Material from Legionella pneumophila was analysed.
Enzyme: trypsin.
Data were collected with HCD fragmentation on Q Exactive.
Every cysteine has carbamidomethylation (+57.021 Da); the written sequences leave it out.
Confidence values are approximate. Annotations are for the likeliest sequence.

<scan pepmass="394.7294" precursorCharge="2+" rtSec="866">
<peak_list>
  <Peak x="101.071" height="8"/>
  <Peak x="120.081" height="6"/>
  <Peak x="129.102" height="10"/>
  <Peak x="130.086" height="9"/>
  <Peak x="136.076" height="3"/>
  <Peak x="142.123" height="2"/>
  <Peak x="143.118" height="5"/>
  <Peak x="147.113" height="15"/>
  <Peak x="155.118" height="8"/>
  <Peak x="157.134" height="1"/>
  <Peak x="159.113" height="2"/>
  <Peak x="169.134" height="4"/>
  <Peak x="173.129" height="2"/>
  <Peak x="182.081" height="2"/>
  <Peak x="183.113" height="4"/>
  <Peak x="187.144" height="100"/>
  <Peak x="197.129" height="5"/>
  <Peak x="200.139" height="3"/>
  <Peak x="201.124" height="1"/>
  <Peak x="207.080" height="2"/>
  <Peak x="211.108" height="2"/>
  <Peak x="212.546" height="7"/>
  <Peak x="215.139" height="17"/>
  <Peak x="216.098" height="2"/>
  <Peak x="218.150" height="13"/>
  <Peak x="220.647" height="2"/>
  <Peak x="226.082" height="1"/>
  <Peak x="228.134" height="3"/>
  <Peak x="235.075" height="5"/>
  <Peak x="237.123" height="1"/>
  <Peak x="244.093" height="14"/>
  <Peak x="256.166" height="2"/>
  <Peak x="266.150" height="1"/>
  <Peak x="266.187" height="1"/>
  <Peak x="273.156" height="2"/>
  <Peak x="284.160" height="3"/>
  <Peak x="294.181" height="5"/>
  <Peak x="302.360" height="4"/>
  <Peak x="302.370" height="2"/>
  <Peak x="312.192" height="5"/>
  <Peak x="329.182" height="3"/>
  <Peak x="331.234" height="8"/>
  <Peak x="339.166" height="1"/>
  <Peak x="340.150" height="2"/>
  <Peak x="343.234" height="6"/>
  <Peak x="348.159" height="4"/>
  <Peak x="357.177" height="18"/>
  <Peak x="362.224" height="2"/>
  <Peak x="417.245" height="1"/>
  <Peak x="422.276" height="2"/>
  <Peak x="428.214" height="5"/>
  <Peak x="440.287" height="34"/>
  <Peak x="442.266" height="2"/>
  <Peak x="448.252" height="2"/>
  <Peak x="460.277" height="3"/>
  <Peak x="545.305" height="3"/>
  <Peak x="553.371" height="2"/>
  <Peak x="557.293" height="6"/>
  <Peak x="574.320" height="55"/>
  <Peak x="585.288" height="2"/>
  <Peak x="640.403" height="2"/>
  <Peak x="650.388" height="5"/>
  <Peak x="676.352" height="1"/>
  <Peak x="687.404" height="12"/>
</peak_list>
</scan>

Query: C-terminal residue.
Lysine, K.

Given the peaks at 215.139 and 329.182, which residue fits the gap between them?
The spacing comes out at 114.043. That corresponds to asparagine (N), residue mass 114.043.

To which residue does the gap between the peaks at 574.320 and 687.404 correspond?
The gap comes to 113.084. The residue that fits is leucine or isoleucine (L/I), residue mass 113.084.

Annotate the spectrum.
129.102	y1-18
130.086	y1-17
147.113	y1
187.144	a2
197.129	b2-18
200.139	y2-18
201.124	y2-17
215.139	b2
216.098	int. NE-28
218.150	y2
226.082	int. NE-18
228.134	int. LN
244.093	int. NE
329.182	b3
331.234	y3
339.166	int. LNE-18
357.177	int. LNE
428.214	int. NELA
442.266	y4-18
460.277	y4
557.293	y5-17
574.320	y5
687.404	y6

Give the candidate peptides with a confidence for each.
TLNELAK
Confidence: 0.99

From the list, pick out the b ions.
b2 and b3.